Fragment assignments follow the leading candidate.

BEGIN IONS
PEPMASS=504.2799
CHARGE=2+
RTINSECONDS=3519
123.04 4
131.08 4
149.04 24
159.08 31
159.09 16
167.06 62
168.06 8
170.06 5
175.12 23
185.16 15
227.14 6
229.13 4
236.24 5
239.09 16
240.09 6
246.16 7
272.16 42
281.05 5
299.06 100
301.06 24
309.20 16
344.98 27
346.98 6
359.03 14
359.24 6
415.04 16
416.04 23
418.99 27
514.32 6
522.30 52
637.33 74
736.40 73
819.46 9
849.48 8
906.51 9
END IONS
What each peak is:
175.12: y1
246.16: y2
359.24: y3
522.30: y4
637.33: y5
736.40: y6
849.48: y7
906.51: y8
159.08: b2
272.16: b3
229.13: y2-NH3
131.08: a2
Likeliest peptide: TGLVDYLAR
Probability correct: 99%
Modifications: none; Precursor error: +0.5 ppm; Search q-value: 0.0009; Precursor neutral mass: 1006.545 Da

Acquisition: The sample: organism: Medusavirus; material: purified virus particles; extract: whole virion proteins, tryptic digest; genome: AP018495. Enzyme: trypsin. For these measurements the instrument was Q Exactive Plus.